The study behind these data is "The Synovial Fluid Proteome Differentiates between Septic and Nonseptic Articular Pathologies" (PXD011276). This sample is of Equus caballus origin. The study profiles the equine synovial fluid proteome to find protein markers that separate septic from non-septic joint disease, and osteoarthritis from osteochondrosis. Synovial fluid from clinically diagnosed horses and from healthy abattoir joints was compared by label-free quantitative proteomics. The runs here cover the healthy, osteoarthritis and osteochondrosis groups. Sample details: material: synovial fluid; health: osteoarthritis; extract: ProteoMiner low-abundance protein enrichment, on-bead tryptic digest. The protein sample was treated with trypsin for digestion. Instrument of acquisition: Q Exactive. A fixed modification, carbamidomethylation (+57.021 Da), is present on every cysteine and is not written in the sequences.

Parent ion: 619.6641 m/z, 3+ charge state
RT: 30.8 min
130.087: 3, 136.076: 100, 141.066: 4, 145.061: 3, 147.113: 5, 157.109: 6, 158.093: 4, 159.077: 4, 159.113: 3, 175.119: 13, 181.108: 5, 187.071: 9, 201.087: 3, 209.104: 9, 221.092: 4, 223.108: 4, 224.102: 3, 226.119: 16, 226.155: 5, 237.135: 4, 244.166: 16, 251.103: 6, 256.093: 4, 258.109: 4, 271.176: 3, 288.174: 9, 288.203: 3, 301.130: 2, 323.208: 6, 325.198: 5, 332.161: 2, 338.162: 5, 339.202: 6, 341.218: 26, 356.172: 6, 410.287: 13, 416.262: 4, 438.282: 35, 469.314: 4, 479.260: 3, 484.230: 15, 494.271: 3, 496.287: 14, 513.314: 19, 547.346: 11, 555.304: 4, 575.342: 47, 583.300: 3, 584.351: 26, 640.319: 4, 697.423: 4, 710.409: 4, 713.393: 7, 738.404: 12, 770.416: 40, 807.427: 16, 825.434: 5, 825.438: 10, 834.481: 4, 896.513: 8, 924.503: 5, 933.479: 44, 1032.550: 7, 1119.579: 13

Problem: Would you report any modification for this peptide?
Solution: No, nothing to report.

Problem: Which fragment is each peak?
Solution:
136.076 imm. Y
157.109 y1-H2O
158.093 y1-NH3
159.077 internal-GE-CO
175.119 y1
187.071 internal-GE
201.087 internal-EA
221.092 internal-YG
223.108 internal-YS-CO
226.119 internal-PQ
237.135 b2-NH3
251.103 internal-YS
258.109 internal-GEA
271.176 y2-NH3
288.174 b5^2
288.203 y2
301.130 internal-HY
325.198 b3
339.202 internal-PQI
410.287 a4
416.262 y3
438.282 b4
496.287 y4-NH3
513.314 y4
547.346 a5
575.342 b5
584.351 y5
710.409 a6
713.393 y6
738.404 b6
770.416 y7
807.427 b7-H2O
825.438 b7
896.513 a8
924.503 b8
933.479 y8
1032.550 y9
1119.579 y10

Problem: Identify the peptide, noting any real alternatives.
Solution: {"RPAIHYSVYGEAPQIR": 0.99}

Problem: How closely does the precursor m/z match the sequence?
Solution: Referenced to the computed m/z of 619.6637, the error is +0.6 ppm.

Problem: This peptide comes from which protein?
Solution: SMB domain-containing protein (F6VTD3), residues 251 to 266.

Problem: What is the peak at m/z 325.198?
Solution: The peak at m/z 325.198 is the ion b3, which here means the first 3 residues (RPA), charge 1+.